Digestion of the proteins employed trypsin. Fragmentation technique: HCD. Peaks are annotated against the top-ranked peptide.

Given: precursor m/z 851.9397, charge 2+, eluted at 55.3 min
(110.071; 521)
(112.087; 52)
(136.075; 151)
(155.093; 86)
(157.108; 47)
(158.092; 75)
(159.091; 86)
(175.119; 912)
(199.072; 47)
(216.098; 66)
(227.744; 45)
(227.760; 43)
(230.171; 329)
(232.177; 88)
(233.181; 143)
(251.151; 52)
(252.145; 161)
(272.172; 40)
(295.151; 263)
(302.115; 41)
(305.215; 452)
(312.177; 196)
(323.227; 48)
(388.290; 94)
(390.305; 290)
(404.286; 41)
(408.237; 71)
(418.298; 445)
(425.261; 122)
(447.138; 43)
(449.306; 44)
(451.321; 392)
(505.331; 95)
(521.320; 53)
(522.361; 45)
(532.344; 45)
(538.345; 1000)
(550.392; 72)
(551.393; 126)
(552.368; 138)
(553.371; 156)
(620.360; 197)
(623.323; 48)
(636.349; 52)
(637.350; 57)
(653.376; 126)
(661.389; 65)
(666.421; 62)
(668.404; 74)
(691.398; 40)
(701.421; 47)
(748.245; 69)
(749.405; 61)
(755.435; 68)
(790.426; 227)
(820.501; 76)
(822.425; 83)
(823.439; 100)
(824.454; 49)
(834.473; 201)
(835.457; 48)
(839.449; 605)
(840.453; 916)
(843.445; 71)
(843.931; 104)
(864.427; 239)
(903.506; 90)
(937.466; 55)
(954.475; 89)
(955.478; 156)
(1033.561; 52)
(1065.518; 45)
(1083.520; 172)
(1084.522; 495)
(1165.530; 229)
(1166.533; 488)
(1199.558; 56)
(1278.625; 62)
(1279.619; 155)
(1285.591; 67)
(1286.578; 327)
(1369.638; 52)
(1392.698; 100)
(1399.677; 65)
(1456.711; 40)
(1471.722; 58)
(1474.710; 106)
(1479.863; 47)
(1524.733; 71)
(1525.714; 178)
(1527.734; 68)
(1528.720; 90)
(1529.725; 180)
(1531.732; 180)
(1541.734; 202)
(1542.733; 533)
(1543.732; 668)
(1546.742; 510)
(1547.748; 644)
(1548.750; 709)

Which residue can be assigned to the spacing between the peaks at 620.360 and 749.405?
Gap of 129.045 observed, consistent with residue mass 129.043 for glutamate (E).

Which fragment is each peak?
175.119 → y1 +R
312.177 → y2 +H
425.261 → y3 +I
538.345 → y4 +I
653.376 → y5 +D
839.449 → y6 +W
954.475 → y7 +D
1083.520 → y8 +E
1285.591 → y10 +SD
418.298 → b1 +[+304.2071]-I
505.331 → b2 +S
620.360 → b3 +D
749.405 → b4 +E
864.427 → b5 +D
1165.530 → b7 +WD
1278.625 → b8 +I
157.108 → y1-H2O
158.092 → y1-NH3
295.151 → y2-NH3
408.237 → y3-NH3
521.320 → y4-NH3
636.349 → y5-NH3
822.425 → y6-NH3
937.466 → y7-NH3
1065.518 → y8-H2O
390.305 → a1
447.138 → int SDED
110.071 → imm(H)
112.087 → imm(R-NH3)
159.091 → imm(W)
305.215 → whole tag

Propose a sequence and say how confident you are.
[+304.2071]-ISDEDWDIIHR, 99%